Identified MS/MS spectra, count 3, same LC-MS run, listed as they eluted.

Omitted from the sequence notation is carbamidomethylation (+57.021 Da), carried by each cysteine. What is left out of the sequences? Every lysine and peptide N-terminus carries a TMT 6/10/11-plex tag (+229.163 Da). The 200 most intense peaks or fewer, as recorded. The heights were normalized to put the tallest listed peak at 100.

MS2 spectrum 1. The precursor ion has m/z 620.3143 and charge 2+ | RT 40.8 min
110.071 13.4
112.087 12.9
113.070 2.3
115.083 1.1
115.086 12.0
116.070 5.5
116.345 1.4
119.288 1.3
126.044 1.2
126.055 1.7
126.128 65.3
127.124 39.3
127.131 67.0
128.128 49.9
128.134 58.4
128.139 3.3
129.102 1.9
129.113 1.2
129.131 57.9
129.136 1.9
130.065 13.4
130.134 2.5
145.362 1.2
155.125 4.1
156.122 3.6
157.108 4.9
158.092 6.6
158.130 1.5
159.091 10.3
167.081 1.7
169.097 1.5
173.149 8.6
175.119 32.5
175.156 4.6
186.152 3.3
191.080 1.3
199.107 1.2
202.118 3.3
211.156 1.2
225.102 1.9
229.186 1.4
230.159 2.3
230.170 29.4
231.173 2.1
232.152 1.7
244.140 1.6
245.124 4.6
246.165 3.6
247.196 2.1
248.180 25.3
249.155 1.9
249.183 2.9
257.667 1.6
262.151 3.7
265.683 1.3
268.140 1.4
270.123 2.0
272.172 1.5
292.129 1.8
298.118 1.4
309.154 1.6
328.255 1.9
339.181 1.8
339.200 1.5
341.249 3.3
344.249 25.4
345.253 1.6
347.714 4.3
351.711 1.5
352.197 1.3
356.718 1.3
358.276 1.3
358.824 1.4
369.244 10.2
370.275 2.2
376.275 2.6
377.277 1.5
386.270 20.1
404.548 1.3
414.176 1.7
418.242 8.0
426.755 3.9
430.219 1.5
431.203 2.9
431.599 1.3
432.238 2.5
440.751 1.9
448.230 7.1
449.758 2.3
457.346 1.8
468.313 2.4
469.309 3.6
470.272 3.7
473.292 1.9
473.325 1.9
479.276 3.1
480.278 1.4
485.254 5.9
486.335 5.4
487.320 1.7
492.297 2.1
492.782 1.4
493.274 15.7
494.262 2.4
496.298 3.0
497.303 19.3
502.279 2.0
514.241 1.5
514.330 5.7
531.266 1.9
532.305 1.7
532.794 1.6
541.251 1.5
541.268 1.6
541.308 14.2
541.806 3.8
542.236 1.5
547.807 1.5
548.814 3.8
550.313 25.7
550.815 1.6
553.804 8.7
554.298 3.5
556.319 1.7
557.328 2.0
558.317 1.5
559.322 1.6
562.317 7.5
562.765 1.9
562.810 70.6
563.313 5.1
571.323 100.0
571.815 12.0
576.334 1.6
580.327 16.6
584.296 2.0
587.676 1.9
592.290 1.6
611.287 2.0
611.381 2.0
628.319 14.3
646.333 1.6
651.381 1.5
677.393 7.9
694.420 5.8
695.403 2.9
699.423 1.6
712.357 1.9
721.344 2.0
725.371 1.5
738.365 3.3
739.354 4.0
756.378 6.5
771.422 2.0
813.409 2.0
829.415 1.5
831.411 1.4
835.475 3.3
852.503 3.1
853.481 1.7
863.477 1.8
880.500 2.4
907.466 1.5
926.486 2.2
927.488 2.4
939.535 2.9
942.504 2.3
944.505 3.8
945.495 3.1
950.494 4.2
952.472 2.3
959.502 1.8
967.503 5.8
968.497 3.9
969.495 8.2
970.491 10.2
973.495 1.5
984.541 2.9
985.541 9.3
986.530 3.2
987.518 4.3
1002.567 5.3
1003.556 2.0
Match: RQPT[Phospho]WSR, probability 0.99
Protein's organism: Homo sapiens | Measured neutral mass: 1238.614 Da
Annotated peaks: 175.119 [y1+], 262.151 [y2+], 448.230 [y3+], 386.270 [b1+], 514.330 [b2+], 611.381 [b3+], 157.108 [y1-H2O+], 158.092 [y1-NH3+], 244.140 [y2-H2O+], 245.124 [y2-NH3+], 430.219 [y3-H2O+], 431.203 [y3-NH3+], 531.266 [y4-H3PO4+], 628.319 [y5-H3PO4+], 756.378 [y6-H3PO4+], 497.303 [b2-NH3+], 694.420 [b4-H3PO4+], 347.714 [b4-H3PO4++], 880.500 [b5-H3PO4+], 440.751 [b5-H3PO4++], 358.276 [a1+], 486.335 [a2+], 571.323 [precursor-H3PO4++], 112.087 [immonium R-NH3], 129.113 [immonium R], 159.091 [immonium W], 230.170 [cleaved tag], 126.128 [reporter], 127.124 [reporter], 127.131 [reporter], 128.128 [reporter], 128.134 [reporter], 128.139 [reporter], 129.131 [reporter], 129.136 [reporter], 130.134 [reporter], 231.173 [cleaved tag isotope]

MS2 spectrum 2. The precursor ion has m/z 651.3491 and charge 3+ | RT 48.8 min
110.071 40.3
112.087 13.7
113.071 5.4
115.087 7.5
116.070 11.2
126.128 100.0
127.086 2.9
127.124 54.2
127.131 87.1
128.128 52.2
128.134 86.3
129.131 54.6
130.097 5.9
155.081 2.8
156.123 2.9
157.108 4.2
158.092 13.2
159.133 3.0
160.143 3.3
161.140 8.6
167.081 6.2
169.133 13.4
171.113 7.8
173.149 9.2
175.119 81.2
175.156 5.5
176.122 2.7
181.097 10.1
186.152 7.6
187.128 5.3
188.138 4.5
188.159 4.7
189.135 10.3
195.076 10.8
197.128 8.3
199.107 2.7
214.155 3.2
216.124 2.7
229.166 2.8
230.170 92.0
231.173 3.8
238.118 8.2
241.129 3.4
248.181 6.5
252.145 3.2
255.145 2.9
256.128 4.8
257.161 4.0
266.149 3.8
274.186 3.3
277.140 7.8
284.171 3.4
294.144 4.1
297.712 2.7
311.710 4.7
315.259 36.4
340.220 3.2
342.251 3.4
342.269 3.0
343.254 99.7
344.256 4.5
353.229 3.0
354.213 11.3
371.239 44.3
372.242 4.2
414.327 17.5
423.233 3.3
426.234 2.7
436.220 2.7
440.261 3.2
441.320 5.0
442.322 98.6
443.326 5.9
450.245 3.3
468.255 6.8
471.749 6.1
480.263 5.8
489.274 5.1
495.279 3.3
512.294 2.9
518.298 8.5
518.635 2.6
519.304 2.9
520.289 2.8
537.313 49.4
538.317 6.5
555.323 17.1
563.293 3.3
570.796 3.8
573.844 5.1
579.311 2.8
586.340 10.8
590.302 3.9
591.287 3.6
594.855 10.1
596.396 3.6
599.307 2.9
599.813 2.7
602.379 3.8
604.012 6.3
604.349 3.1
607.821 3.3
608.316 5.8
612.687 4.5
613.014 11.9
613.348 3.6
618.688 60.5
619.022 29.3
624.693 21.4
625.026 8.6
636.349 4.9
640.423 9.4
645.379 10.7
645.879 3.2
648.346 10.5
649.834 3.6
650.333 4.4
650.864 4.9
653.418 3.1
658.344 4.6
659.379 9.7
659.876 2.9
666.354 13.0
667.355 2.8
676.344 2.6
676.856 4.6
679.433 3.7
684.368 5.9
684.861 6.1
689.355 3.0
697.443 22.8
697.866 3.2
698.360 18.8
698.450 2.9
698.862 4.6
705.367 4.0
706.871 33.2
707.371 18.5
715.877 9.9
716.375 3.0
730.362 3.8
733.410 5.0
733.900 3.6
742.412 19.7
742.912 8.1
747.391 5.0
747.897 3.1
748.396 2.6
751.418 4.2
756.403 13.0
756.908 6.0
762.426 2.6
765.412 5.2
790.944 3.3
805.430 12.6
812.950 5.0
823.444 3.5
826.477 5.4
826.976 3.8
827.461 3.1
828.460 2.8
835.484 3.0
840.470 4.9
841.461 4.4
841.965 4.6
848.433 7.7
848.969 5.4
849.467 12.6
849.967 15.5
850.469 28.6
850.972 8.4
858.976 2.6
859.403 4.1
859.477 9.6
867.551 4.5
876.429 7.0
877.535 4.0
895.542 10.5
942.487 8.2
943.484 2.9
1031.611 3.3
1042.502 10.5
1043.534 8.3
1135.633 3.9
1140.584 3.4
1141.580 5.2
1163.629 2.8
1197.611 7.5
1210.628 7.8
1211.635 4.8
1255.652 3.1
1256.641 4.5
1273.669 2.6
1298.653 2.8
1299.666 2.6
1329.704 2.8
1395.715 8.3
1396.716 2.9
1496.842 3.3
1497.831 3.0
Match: LVPTGPTHREPS[Phospho]PVR, probability 0.99
Protein's organism: Homo sapiens | Measured neutral mass: 1951.025 Da
Annotated peaks: 175.119 [y1+], 274.186 [y2+], 371.239 [y3+], 343.254 [b1+], 442.322 [b2+], 640.423 [b4+], 697.443 [b5+], 895.542 [b7+], 594.855 [b9++], 659.379 [b10++], 157.108 [y1-H2O+], 158.092 [y1-NH3+], 257.161 [y2-NH3+], 353.229 [y3-H2O+], 354.213 [y3-NH3+], 440.261 [y4-H3PO4+], 537.313 [y5-H3PO4+], 666.354 [y6-H3PO4+], 480.263 [y8-H3PO4++], 579.311 [y10-H3PO4++], 607.821 [y11-H3PO4++], 658.344 [y12-H3PO4++], 706.871 [y13-H3PO4++], 756.403 [y14-H3PO4++], 679.433 [b5-H2O+], 877.535 [b7-H2O+], 586.340 [b9-NH3++], 742.412 [b12-H3PO4++], 790.944 [b13-H3PO4++], 840.470 [b14-H3PO4++], 315.259 [a1+], 414.327 [a2+], 867.551 [a7+], 618.688 [precursor-H3PO4+++], 127.086 [int GP-CO], 155.081 [int GP], 169.133 [int VP-CO], 171.113 [int PT-CO], 181.097 [int PT-H2O], 197.128 [int VP], 199.107 [int PT], 238.118 [int PTG-H2O], 256.128 [int PTG], 591.287 [int PTGPTH], 110.071 [immonium H], 112.087 [immonium R-NH3], 230.170 [cleaved tag], 126.128 [reporter], 127.124 [reporter], 127.131 [reporter], 128.128 [reporter], 128.134 [reporter], 129.131 [reporter], 176.122 [y1+ isotope], 231.173 [cleaved tag isotope], 344.256 [b1+ isotope], 372.242 [y3+ isotope], 443.326 [b2+ isotope], 538.317 [y5-H3PO4+ isotope], 619.022 [precursor-H3PO4+++ isotope], 659.876 [b10++ isotope], 667.355 [y6-H3PO4+ isotope], 698.450 [b5+ isotope], 707.371 [y13-H3PO4++ isotope], 742.912 [b12-H3PO4++ isotope], 756.908 [y14-H3PO4++ isotope]

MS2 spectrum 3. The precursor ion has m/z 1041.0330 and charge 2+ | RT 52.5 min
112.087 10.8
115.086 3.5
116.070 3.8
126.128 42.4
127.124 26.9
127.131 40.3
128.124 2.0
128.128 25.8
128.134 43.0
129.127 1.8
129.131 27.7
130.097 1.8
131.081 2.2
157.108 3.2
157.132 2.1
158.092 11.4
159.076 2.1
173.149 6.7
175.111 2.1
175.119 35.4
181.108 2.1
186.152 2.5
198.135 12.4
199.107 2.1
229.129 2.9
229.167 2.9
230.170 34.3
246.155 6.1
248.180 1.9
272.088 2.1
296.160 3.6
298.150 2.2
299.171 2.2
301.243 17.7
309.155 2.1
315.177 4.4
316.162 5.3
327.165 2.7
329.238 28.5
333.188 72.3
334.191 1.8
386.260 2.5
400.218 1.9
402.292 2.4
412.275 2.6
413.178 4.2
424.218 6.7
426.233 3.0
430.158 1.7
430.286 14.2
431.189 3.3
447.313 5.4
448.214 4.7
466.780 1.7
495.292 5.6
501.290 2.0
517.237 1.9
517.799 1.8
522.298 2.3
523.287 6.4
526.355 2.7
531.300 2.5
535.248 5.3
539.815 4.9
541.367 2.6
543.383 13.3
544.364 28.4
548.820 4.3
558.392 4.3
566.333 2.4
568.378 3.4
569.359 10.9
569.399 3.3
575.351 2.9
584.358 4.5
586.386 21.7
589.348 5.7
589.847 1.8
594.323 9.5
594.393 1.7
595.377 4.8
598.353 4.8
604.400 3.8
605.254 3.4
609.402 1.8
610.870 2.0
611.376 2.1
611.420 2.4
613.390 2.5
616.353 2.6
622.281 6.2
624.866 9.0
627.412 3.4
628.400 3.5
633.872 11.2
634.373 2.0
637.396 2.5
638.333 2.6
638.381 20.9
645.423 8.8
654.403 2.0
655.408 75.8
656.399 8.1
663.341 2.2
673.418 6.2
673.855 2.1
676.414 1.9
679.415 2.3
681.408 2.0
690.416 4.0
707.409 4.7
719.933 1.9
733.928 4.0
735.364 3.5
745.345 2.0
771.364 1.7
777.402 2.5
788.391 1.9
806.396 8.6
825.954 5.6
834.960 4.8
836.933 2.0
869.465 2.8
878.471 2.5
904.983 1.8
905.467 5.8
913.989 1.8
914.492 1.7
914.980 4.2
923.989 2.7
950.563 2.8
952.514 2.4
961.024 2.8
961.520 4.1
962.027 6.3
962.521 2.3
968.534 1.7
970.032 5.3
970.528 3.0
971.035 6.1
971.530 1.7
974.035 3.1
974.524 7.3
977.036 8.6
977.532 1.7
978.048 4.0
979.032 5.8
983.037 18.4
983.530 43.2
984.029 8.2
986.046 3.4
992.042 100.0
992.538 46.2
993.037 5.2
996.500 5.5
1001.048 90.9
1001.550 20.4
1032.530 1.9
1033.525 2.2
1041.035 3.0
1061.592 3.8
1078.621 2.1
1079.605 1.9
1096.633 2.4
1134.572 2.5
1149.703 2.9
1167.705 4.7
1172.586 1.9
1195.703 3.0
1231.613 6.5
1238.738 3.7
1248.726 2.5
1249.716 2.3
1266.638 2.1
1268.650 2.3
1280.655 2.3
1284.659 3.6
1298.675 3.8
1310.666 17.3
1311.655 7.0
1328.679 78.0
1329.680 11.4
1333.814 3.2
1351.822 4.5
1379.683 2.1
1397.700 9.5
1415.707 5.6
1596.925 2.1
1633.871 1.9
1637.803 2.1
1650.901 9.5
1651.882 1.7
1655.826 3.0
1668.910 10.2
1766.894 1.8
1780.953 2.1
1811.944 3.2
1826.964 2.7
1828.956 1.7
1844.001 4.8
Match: VTRS[Phospho]PPTQVAISSDSAR, probability 0.85 / VTRSPPT[Phospho]QVAISSDSAR, probability 0.10
The site of the modification is ambiguous.
Protein's organism: Homo sapiens | Measured neutral mass: 2080.051 Da
Annotated peaks (best match): 175.119 [y1+], 246.155 [y2+], 333.188 [y3+], 448.214 [y4+], 535.248 [y5+], 622.281 [y6+], 735.364 [y7+], 806.396 [y8+], 905.467 [y9+], 1033.525 [y10+], 1134.572 [y11+], 1328.679 [y13+], 329.238 [b1+], 430.286 [b2+], 586.386 [b3+], 638.333 [b9++], 673.855 [b10++], 157.108 [y1-H2O+], 158.092 [y1-NH3+], 229.129 [y2-NH3+], 315.177 [y3-H2O+], 316.162 [y3-NH3+], 431.189 [y4-NH3+], 517.237 [y5-H2O+], 605.254 [y6-NH3+], 788.391 [y8-H2O+], 1310.666 [y13-H2O+], 1397.700 [y14-H3PO4+], 777.402 [y15-H3PO4++], 412.275 [b2-H2O+], 568.378 [b3-H2O+], 569.359 [b3-NH3+], 655.408 [b4-H3PO4+], 950.563 [b7-H3PO4+], 1078.621 [b8-H3PO4+], 539.815 [b8-H3PO4++], 589.348 [b9-H3PO4++], 1248.726 [b10-H3PO4+], 624.866 [b10-H3PO4++], 681.408 [b11-H3PO4++], 1650.901 [b14-H3PO4+], 825.954 [b14-H3PO4++], 869.465 [b15-H3PO4++], 904.983 [b16-H3PO4++], 301.243 [a1+], 402.292 [a2+], 558.392 [a3+], 992.042 [precursor-H3PO4++], 1041.035 [precursor++], 131.081 [int SA-CO], 159.076 [int SA], 199.107 [int PT], 296.160 [int PPT], 299.171 [int QVA], 309.155 [int PTQ-H2O], 327.165 [int PTQ], 400.218 [int TQVA], 424.218 [int PPTQ], 426.233 [int PTQV], 523.287 [int PPTQV], 594.323 [int PPTQVA], 112.087 [immonium R-NH3], 230.170 [cleaved tag], 126.128 [reporter], 127.124 [reporter], 127.131 [reporter], 128.124 [reporter], 128.128 [reporter], 128.134 [reporter], 129.127 [reporter], 129.131 [reporter], 334.191 [y3+ isotope], 589.847 [b9-H3PO4++ isotope], 992.538 [precursor-H3PO4++ isotope], 993.037 [precursor-H3PO4++ 2nd isotope], 1329.680 [y13+ isotope]

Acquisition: The biological material was derived from Homo sapiens. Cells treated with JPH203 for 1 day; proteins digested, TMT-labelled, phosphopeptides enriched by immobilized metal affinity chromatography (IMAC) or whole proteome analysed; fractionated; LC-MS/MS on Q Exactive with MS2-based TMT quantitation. Experimental condition: strain: HuCCT1; material: biliary tract cancer cells; extract: IMAC phosphopeptide enrichment. The protein sample was treated with trypsin for digestion. Data were collected on Q Exactive.